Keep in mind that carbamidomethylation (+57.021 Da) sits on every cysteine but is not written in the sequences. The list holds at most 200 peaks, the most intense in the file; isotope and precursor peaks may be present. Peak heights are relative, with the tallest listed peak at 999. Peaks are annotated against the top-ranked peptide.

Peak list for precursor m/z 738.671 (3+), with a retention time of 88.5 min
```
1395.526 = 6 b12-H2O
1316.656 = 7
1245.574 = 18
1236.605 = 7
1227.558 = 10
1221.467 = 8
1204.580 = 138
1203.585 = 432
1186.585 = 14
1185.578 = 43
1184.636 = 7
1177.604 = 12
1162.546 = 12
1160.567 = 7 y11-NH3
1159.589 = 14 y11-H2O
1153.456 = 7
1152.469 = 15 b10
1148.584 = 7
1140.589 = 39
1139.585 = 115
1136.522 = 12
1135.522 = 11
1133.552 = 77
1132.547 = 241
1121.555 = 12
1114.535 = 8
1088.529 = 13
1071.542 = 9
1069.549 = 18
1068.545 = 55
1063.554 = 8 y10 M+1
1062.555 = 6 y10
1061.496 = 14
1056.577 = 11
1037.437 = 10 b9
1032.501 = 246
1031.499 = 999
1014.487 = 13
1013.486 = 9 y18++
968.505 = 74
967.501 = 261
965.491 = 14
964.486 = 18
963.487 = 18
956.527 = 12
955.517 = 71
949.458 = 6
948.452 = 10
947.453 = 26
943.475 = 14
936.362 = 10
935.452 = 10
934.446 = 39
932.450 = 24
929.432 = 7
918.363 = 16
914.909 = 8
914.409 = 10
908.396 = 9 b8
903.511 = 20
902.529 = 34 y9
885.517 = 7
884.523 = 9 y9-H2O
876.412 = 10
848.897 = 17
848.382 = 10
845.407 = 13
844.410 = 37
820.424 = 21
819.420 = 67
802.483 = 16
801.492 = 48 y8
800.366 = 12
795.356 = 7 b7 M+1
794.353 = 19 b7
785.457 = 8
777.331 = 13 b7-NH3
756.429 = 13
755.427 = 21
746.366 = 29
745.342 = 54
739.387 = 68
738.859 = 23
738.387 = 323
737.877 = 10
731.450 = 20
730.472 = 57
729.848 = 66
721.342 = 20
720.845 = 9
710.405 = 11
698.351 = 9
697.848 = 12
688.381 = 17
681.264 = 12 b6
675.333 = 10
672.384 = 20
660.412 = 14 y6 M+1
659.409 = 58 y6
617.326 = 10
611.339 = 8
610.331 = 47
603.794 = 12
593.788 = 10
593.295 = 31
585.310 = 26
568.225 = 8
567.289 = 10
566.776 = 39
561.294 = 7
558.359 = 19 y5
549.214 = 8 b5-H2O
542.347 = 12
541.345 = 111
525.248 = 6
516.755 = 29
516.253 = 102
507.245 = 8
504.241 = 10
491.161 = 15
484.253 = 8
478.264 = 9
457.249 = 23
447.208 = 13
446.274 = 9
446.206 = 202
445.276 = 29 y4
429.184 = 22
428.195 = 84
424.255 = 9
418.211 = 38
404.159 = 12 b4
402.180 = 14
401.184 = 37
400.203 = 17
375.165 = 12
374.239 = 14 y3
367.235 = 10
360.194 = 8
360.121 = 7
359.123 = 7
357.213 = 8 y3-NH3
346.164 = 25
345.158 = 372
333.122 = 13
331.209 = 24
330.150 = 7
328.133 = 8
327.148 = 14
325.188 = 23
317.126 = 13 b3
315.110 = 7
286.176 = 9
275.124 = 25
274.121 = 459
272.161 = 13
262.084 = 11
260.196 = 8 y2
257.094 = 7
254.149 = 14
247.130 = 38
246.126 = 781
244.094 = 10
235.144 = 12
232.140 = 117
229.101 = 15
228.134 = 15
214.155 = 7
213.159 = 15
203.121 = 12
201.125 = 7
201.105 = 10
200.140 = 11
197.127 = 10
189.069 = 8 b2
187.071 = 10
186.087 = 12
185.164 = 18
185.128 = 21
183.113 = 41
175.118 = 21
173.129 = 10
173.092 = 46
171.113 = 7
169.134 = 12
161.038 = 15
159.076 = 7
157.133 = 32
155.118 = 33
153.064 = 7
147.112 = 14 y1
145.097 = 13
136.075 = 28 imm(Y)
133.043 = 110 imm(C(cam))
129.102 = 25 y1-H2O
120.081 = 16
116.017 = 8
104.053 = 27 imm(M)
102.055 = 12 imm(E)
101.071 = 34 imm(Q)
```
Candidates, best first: {"MGQSYNLNEDCTAATIANIK": "90%"}
Formula: C91H148N26O34S2
Calculated monoisotopic mass: 2213.0093 Da
Cleavages seen: 16 of 19
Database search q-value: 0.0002
Another precursor seems to contribute: CIATPDM[Oxidation]MPLVGR (2+, m/z 738.85): 175.118 -> y1, 232.140 -> y2, 274.121 -> b2, 331.209 -> y3, 345.158 -> b3, 446.206 -> b4, 541.345 -> y5, 672.384 -> y6, 819.420 -> y7, 934.446 -> y8, 936.362 -> b8, 1031.499 -> y9, 1132.547 -> y10, 1203.585 -> y11, 1245.574 -> b11

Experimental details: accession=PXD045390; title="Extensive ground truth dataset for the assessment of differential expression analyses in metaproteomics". The protein sample was treated with trypsin for digestion. Precursors were fragmented using HCD; instrument: Orbitrap Exploris 480.